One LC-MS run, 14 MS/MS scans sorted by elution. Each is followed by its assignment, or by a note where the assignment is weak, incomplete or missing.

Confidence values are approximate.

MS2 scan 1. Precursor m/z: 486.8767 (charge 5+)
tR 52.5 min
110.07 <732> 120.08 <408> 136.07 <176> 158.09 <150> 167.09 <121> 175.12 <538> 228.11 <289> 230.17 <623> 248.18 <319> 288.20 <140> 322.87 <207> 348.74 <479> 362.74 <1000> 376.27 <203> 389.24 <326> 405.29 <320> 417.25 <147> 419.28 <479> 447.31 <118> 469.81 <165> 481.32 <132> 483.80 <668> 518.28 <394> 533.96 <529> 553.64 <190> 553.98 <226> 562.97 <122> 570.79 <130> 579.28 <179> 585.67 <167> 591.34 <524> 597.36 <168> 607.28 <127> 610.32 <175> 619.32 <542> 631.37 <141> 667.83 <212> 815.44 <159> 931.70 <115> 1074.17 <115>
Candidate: (+229.16)-K(+229.16)HLEINPDH(+57.02)SIIETLR
Assignment confidence: 75%
Explained peaks: 110.07 -> imm H, 158.09 -> y1-NH3, 175.12 -> y1, 230.17 -> intact tag, 288.20 -> y2, 322.87 -> b4³⁺, 362.74 -> b2²⁺, 389.24 -> y3, 419.28 -> b3²⁺, 483.80 -> b4²⁺, 518.28 -> y4, 533.96 -> b9³⁺, 562.97 -> b10³⁺, 570.79 -> y9²⁺, 597.36 -> b6²⁺, 607.28 -> internal-PDH(+57.02)SI, 610.32 -> y10-H2O²⁺, 619.32 -> y10²⁺, 631.37 -> y5, 667.83 -> y11-NH3²⁺

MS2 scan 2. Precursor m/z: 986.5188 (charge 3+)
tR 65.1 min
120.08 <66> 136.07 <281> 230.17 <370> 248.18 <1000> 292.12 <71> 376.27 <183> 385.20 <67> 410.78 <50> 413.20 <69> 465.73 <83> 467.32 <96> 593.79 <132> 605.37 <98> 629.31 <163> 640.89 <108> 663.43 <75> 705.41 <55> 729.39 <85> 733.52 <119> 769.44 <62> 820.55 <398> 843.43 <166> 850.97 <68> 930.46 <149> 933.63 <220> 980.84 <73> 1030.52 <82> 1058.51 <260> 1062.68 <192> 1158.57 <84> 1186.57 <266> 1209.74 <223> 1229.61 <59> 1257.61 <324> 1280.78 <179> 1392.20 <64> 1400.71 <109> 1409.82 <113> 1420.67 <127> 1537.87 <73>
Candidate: (+229.16)-Q(-17.03)TTVSNSQQAYQEAFEISK(+229.16)K(+229.16)
Assignment confidence: 35%
Runners-up: (+229.16)-QTTVSN(-17.03)SQQAYQEAFEISK(+229.16)K(+229.16) [35%]
Explained peaks, taking the likeliest candidate: 120.08 -> imm F, 136.07 -> imm Y, 230.17 -> intact tag, 292.12 -> internal-YQ, 376.27 -> y1, 410.78 -> y3²⁺, 467.32 -> y4²⁺, 605.37 -> y6²⁺, 640.89 -> y7²⁺, 705.41 -> y8²⁺, 729.39 -> b5, 733.52 -> y2, 769.44 -> y9²⁺, 820.55 -> y3, 843.43 -> b6, 850.97 -> y10²⁺, 930.46 -> b7, 933.63 -> y4, 980.84 -> parent-NH3³⁺, 1030.52 -> a8, 1058.51 -> b8, 1062.68 -> y5, 1158.57 -> a9, 1186.57 -> b9, 1209.74 -> y6, 1229.61 -> a10, 1257.61 -> b10, 1280.78 -> y7, 1409.82 -> y8, 1420.67 -> b11, 1537.87 -> y9

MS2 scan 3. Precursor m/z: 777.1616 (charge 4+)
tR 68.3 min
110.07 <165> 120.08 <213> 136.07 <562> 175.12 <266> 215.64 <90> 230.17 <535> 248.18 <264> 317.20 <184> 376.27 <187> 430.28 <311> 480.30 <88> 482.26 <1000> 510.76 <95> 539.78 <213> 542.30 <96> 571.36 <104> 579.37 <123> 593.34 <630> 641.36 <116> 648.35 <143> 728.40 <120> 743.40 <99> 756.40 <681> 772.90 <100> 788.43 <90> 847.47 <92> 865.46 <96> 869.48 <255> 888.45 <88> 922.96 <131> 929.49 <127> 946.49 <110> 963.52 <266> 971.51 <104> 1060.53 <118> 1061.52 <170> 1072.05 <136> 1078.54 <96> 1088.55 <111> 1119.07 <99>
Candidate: (+229.16)-SIYYITGESK(+229.16)EQVAN(+0.98)SAFVERVR
Assignment confidence: 99%
Molecular formula: C133[13C]8H223N33[15N]2O43 | Precursor error: -12.1 ppm | Bond coverage: 11 of 22 | Stretches of unproven order: T6-E11, V13-A14, S16-E20, R21-V22
Explained peaks: 120.08 -> imm F, 136.07 -> imm Y, 175.12 -> y1, 215.64 -> y3²⁺, 230.17 -> intact tag, 317.20 -> b1, 430.28 -> b2, 482.26 -> y8²⁺, 539.78 -> y9²⁺, 542.30 -> y4-NH3, 593.34 -> b3, 641.36 -> y5-NH3, 728.40 -> a4, 756.40 -> b4, 772.90 -> parent-NH3⁴⁺, 788.43 -> y6-NH3, 865.46 -> b11²⁺, 869.48 -> b5, 929.49 -> b12²⁺, 946.49 -> y8-NH3, 963.52 -> y8, 1060.53 -> y9-H2O, 1061.52 -> y9-NH3, 1072.05 -> b15²⁺, 1078.54 -> y9, 1119.07 -> y18²⁺

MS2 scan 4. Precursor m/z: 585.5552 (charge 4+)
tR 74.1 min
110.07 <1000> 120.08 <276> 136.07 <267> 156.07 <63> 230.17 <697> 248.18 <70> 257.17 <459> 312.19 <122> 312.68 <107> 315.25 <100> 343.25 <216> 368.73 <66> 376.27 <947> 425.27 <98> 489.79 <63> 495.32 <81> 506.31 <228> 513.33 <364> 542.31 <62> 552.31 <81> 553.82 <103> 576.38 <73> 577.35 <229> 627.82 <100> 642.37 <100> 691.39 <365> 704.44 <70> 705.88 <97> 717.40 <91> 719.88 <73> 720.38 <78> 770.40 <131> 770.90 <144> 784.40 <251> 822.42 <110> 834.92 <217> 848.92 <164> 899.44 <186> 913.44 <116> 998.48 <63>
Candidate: (+229.16)-LYANMFERLAEEEHK(+229.16) at M+1
Assignment confidence: 99%
Molecular formula: C99[13C]8H166N24[15N]2O30S | Bond coverage: 11 of 14 | Stretches of unproven order: F6-R8, L9-A10
Explained peaks: 110.07 -> imm H, 120.08 -> imm F, 136.07 -> imm Y, 230.17 -> intact tag, 257.17 -> y2²⁺, 312.68 -> y3-H2O²⁺, 315.25 -> a1, 343.25 -> b1, 376.27 -> y1, 495.32 -> y2-H2O, 506.31 -> b2, 513.33 -> y2, 577.35 -> b3, 627.82 -> b8²⁺, 642.37 -> y3, 691.39 -> b4, 719.88 -> b10²⁺, 720.38 -> b10²⁺+i, 784.40 -> b11²⁺, 822.42 -> b5, 848.92 -> b12²⁺, 913.44 -> b13²⁺, 998.48 -> y14²⁺

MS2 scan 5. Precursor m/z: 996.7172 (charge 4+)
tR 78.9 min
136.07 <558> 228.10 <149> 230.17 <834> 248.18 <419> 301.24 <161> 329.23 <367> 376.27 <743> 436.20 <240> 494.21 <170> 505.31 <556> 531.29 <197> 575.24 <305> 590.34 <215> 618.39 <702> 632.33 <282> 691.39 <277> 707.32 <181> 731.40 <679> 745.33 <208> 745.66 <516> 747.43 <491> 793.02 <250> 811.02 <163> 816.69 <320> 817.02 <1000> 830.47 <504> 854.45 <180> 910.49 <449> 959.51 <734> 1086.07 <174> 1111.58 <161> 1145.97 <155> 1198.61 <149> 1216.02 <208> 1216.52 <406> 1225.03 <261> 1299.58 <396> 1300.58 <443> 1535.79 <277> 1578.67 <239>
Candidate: (+229.16)-VFNTYSNEDYDRRNDDVDPVAASAEYELEK(+229.16) at M+1
Assignment confidence: 60%
Runners-up: (+229.16)-VFNTYSNEDYDRRN(+0.98)DDVDPVAASAEYELEK(+229.16) [20%]; (+229.16)-VFNTYSN(+0.98)EDYDRRNDDVDPVAASAEYELEK(+229.16) [10%]
Explained peaks, taking the likeliest candidate: 136.07 -> imm Y, 230.17 -> intact tag, 301.24 -> a1, 329.23 -> b1, 376.27 -> y1, 505.31 -> y2, 590.34 -> b3, 618.39 -> y3, 691.39 -> b4, 745.33 -> b16³⁺, 745.66 -> b16³⁺+i, 747.43 -> y4, 816.69 -> b18³⁺, 817.02 -> b18³⁺+i, 854.45 -> b5, 910.49 -> y5, 1216.02 -> b18-NH3²⁺, 1216.52 -> b18-NH3²⁺+i, 1299.58 -> b9, 1300.58 -> b9+i, 1535.79 -> y12

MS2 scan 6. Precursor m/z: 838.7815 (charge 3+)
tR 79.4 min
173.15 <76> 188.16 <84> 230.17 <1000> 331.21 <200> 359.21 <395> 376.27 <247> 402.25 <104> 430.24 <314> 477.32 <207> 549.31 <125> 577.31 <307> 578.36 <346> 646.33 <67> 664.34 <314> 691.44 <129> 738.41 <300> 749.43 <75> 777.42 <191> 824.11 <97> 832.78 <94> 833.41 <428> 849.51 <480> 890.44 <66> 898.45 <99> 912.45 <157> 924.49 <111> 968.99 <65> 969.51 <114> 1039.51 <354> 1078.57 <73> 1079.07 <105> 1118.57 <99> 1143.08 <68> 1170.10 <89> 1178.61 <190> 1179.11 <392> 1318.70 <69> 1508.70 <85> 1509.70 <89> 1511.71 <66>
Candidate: (+229.16)-EAFSLFDK(+229.16)D(-18.01)GDGTITTK(+229.16)
Assignment confidence: 45%
Runners-up: (+229.16)-EAFSLFDK(+229.16)DGD(-18.01)GTITTK(+229.16) [45%]
Explained peaks, taking the likeliest candidate: 230.17 -> intact tag, 331.21 -> a1, 359.21 -> b1, 376.27 -> y1, 402.25 -> a2, 430.24 -> b2, 477.32 -> y2, 549.31 -> a3, 577.31 -> b3, 578.36 -> y3, 646.33 -> b4-H2O, 664.34 -> b4, 691.44 -> y4, 738.41 -> y10²⁺, 749.43 -> a5, 777.42 -> b5, 832.78 -> parent-H2O³⁺, 833.41 -> b11²⁺, 849.51 -> y6, 912.45 -> b13²⁺, 924.49 -> b6, 968.99 -> b14²⁺, 969.51 -> y14²⁺, 1039.51 -> b7, 1078.57 -> y16²⁺, 1079.07 -> y16²⁺+i, 1118.57 -> y9

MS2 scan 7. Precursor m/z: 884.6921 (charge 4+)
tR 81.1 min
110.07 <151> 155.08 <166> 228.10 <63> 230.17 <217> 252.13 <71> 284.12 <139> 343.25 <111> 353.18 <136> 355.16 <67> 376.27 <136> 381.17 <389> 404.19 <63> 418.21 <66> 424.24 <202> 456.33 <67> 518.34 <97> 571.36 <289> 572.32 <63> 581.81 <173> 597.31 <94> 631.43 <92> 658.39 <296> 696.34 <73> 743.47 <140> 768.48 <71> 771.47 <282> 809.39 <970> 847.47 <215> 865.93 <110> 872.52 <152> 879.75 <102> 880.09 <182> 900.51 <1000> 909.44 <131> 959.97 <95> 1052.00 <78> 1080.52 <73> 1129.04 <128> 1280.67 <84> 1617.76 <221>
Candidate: (+229.16)-GYFHTFAGDTC(+57.02)QVALNFANEEEAK(+229.16)K(+229.16) at M+1
Assignment confidence: 50%
Explained peaks: 110.07 -> imm H, 376.27 -> y1, 418.21 -> b5²⁺, 597.31 -> b3

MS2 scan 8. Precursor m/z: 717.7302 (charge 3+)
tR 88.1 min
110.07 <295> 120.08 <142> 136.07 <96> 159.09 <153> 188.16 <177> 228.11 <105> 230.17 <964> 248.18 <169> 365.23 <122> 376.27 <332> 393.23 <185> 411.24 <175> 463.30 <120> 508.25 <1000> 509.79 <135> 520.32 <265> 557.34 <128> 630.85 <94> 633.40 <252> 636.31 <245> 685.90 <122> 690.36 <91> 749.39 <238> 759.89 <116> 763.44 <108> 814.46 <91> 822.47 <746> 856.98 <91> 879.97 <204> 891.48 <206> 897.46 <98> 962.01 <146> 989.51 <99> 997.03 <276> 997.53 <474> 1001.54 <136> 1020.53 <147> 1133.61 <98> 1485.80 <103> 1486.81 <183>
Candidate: (+229.16)-YN(+0.98)QILRIEEELGSK(+229.16)
Assignment confidence: 99%
Molecular formula: C90[13C]8H161N21[15N]2O30 | Precursor error: -14.0 ppm | Bond coverage: 11 of 13 | Stretches of unproven order: L5-R6
Explained peaks: 136.07 -> imm Y, 230.17 -> intact tag, 365.23 -> a1, 376.27 -> y1, 393.23 -> b1, 463.30 -> y2, 508.25 -> b2, 509.79 -> b6²⁺, 520.32 -> y3, 630.85 -> b8²⁺, 633.40 -> y4, 636.31 -> b3, 749.39 -> b4, 759.89 -> b10²⁺, 822.47 -> y12²⁺, 879.97 -> y13²⁺, 891.48 -> y6, 1001.54 -> b6-NH3, 1020.53 -> y7, 1133.61 -> y8

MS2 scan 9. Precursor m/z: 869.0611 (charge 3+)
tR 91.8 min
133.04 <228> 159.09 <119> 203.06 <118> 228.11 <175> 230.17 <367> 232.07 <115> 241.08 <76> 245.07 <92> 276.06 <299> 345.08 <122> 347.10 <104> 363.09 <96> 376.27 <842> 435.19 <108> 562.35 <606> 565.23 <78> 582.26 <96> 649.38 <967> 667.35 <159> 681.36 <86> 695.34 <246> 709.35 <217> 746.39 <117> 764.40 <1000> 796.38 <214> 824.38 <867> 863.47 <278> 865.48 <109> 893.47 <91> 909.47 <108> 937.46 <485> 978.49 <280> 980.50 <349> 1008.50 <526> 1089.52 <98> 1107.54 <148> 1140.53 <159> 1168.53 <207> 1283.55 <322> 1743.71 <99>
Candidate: DYRFLELAC(+57.02)DSQEDVDSWK(+229.16)
Assignment confidence: 99%
Molecular formula: C111[13C]4H170N27[15N]O39S | Precursor error: -15.0 ppm | Bond coverage: 15 of 18 | Stretches of unproven order: D1-R3, S11-Q12
Explained peaks: 133.04 -> imm C(cam), 159.09 -> imm W, 203.06 -> internal-DS, 230.17 -> intact tag, 232.07 -> internal-AC(+57.02), 245.07 -> internal-ED, 276.06 -> internal-C(+57.02)D, 345.08 -> internal-C(+57.02)DS-H2O, 347.10 -> internal-AC(+57.02)D, 363.09 -> internal-C(+57.02)DS, 376.27 -> y1, 435.19 -> b3, 562.35 -> y2, 565.23 -> b4-NH3, 582.26 -> b4, 649.38 -> y3, 667.35 -> a5, 695.34 -> b5, 746.39 -> y4-H2O, 764.40 -> y4, 796.38 -> a6, 824.38 -> b6, 863.47 -> y5, 909.47 -> a7, 937.46 -> b7, 978.49 -> y6, 980.50 -> a8, 1008.50 -> b8, 1089.52 -> y7-H2O, 1107.54 -> y7, 1140.53 -> a9, 1168.53 -> b9, 1283.55 -> b10

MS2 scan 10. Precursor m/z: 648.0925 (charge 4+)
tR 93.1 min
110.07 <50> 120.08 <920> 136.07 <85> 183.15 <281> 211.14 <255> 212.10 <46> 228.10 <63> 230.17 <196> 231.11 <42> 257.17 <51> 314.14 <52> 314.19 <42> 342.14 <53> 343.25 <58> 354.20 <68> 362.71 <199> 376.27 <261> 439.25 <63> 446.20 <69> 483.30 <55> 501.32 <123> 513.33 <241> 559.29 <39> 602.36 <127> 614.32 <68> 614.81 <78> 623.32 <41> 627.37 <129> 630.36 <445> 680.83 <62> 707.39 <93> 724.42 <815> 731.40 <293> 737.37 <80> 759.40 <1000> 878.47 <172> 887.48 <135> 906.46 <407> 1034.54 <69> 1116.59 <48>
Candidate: (+229.16)-LGTEEFPLIDQT(-18.01)FYPNHK(+229.16)
Assignment confidence: 85%
Molecular formula: C116[13C]8H183N25[15N]2O33 | Precursor error: -10.5 ppm | Bond coverage: 15 of 17 | Stretches of unproven order: G2-T3, P7-L8
Explained peaks: 110.07 -> imm H, 120.08 -> imm F, 136.07 -> imm Y, 183.15 -> internal-PL-CO, 211.14 -> internal-PL, 212.10 -> internal-QT(-18.01), 230.17 -> intact tag, 231.11 -> internal-T(-18.01)F, 257.17 -> y2²⁺, 314.19 -> y3²⁺, 343.25 -> b1, 354.20 -> y4-NH3²⁺, 362.71 -> y4²⁺, 376.27 -> y1, 439.25 -> internal-PLID, 483.30 -> b3-H2O, 501.32 -> b3, 513.33 -> y2, 559.29 -> y7²⁺, 602.36 -> a4, 614.32 -> y8-H2O²⁺, 614.81 -> y8-NH3²⁺, 623.32 -> y8²⁺, 627.37 -> y3, 630.36 -> b4, 680.83 -> y9²⁺, 707.39 -> y4-NH3, 724.42 -> y4, 731.40 -> a5, 737.37 -> y10²⁺, 759.40 -> b5, 878.47 -> a6, 887.48 -> y5, 906.46 -> b6, 1034.54 -> y6, 1116.59 -> b8

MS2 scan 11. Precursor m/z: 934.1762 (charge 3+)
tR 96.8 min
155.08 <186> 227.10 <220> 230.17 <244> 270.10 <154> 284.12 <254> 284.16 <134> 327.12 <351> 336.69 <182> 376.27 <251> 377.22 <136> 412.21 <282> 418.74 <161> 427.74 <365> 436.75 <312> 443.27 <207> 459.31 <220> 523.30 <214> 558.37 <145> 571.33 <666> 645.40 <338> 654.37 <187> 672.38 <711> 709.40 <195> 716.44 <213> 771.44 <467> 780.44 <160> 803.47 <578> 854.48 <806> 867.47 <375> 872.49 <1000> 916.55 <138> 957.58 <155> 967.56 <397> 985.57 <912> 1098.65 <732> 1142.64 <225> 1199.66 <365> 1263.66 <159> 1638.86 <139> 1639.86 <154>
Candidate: (+229.16)-GGVQTVTLIPGDGIGPEISASVM(+15.99)K(+229.16)
Assignment confidence: 99%
Molecular formula: C117[13C]8H212N28[15N]2O39S | Precursor error: -13.9 ppm | Bond coverage: 13 of 23 | Cleavage: one end was not made by the enzyme | Stretches of unproven order: G1-V3, P10-I14, G15-I18, S21-V22
Explained peaks: 155.08 -> internal-PG, 227.10 -> internal-PE, 230.17 -> intact tag, 270.10 -> internal-PGD, 284.12 -> internal-GPE, 327.12 -> internal-PGDG, 376.27 -> y1, 443.27 -> b3, 459.31 -> y2-CH4SO, 523.30 -> y2, 558.37 -> y3-CH4SO, 571.33 -> b4, 645.40 -> y4-CH4SO, 654.37 -> b5-H2O, 672.38 -> b5, 709.40 -> y4, 716.44 -> y5-CH4SO, 771.44 -> b6, 780.44 -> y5, 803.47 -> y6-CH4SO, 854.48 -> b7-H2O, 867.47 -> y6, 872.49 -> b7, 916.55 -> y7-CH4SO, 957.58 -> a8, 967.56 -> b8-H2O, 985.57 -> b8, 1098.65 -> b9, 1142.64 -> y9-CH4SO, 1199.66 -> y10-CH4SO, 1263.66 -> y10, 1638.86 -> y15-CH4SO, 1639.86 -> y15-CH4SO+i

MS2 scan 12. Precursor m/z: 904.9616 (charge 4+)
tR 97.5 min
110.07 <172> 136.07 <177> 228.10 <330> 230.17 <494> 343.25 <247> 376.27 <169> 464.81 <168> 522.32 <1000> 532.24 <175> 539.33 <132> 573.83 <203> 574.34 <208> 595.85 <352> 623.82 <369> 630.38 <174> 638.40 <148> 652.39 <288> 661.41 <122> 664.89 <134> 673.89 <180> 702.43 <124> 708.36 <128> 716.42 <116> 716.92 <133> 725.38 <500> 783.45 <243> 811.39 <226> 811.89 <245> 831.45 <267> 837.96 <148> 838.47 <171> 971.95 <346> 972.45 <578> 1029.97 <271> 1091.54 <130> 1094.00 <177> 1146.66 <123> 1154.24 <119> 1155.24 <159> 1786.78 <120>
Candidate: (+229.16)-LIK(+229.16)DDFLQQN(+0.98)GYTPYDRFC(+57.02)PFYK(+229.16)
Assignment confidence: 95%
Molecular formula: C161[13C]12H253N34[15N]3O45S | Precursor error: -14.0 ppm | Bond coverage: 12 of 22 | Stretches of unproven order: I2-D4, Q9-N10, G11-T13, P14-D16, R17-C19, P20-F21
Explained peaks: 136.07 -> imm Y, 230.17 -> intact tag, 343.25 -> b1, 376.27 -> y1, 464.81 -> b4²⁺, 522.32 -> b5²⁺, 532.24 -> internal-PYDR, 539.33 -> y2, 595.85 -> b6²⁺, 623.82 -> y7²⁺, 652.39 -> b7²⁺, 716.42 -> b8²⁺, 716.92 -> b8²⁺+i, 783.45 -> y4, 811.39 -> y10²⁺, 811.89 -> y10²⁺+i, 837.96 -> b10²⁺, 838.47 -> b10²⁺+i, 971.95 -> y13²⁺, 972.45 -> y13²⁺+i

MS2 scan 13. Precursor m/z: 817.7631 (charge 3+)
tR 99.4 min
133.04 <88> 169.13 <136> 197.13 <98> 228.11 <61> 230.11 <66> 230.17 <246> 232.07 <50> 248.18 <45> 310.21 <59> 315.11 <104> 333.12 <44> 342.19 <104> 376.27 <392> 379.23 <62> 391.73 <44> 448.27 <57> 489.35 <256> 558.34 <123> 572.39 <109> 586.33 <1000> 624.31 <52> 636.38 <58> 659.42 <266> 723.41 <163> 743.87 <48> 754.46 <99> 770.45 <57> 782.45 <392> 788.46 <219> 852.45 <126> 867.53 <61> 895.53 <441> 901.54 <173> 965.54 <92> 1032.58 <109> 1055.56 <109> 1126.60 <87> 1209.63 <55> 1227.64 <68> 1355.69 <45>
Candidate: (+229.16)-AGK(+100.02)PVIC(+57.02)ATQMLESM(+15.99)IK(+229.16)
Assignment confidence: 90%
Molecular formula: C100[13C]8H185N23[15N]2O32S3 | Precursor error: -12.8 ppm | Bond coverage: 14 of 16 | Stretches of unproven order: A1-K3
Explained peaks: 133.04 -> imm C(cam), 169.13 -> internal-PV-CO, 197.13 -> internal-PV, 230.11 -> internal-TQ, 230.17 -> intact tag, 232.07 -> internal-C(+57.02)A, 310.21 -> internal-PVI, 315.11 -> internal-C(+57.02)AT-H2O, 333.12 -> internal-C(+57.02)AT, 342.19 -> b4²⁺, 376.27 -> y1, 391.73 -> b5²⁺, 448.27 -> b6²⁺, 489.35 -> y2, 558.34 -> a3, 572.39 -> y3-CH4SO, 586.33 -> b3, 636.38 -> y3, 659.42 -> y4-CH4SO, 723.41 -> y4, 743.87 -> b11²⁺, 754.46 -> a5, 782.45 -> b5, 788.46 -> y5-CH4SO, 852.45 -> y5, 867.53 -> a6, 895.53 -> b6, 901.54 -> y6-CH4SO, 965.54 -> y6, 1032.58 -> y7-CH4SO, 1055.56 -> b7, 1126.60 -> b8, 1209.63 -> b9-H2O, 1227.64 -> b9, 1355.69 -> b10

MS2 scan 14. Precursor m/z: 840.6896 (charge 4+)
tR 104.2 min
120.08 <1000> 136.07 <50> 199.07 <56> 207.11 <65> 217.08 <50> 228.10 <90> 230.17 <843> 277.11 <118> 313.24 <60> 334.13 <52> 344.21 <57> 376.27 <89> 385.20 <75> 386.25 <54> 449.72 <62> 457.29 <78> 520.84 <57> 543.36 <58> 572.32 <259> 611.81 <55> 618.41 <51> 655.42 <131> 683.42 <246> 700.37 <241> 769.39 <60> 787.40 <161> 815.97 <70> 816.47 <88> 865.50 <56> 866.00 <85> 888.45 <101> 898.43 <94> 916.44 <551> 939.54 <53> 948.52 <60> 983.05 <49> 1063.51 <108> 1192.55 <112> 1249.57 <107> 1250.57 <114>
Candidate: (+229.16)-NIDQSEFEGFSFVNSEFLK(+229.16)PE(-18.01)VK(+229.16)
Assignment confidence: 85%
Molecular formula: C147[13C]12H238N31[15N]3O45 | Precursor error: -11.9 ppm | Bond coverage: 14 of 22 | Stretches of unproven order: F10-F12, N14-L18, P20-V22
Explained peaks: 120.08 -> imm F, 199.07 -> internal-SE-H2O, 217.08 -> internal-SE, 230.17 -> intact tag, 277.11 -> internal-EF, 334.13 -> internal-FEG, 344.21 -> b1, 376.27 -> y1, 457.29 -> b2, 520.84 -> y5²⁺, 572.32 -> b3, 618.41 -> internal-FLK(+229.16), 683.42 -> y4, 700.37 -> b4, 769.39 -> b5-H2O, 787.40 -> b5, 815.97 -> y10²⁺, 816.47 -> y10²⁺+i, 865.50 -> y11²⁺, 866.00 -> y11²⁺+i, 888.45 -> a6, 898.43 -> b6-H2O, 916.44 -> b6, 1063.51 -> b7, 1192.55 -> b8, 1249.57 -> b9, 1250.57 -> b9+i

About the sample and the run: Sample source (organism): Mus musculus. Conditions of this sample: run type: fraction series; material: striatum; mixed conditions: vehicle + L-dopa and sitagliptin + L-dopa; fraction: fraction 05. Digestion of the proteins employed trypsin. Instrument used: Orbitrap Exploris 240. Fragmentation used: HCD.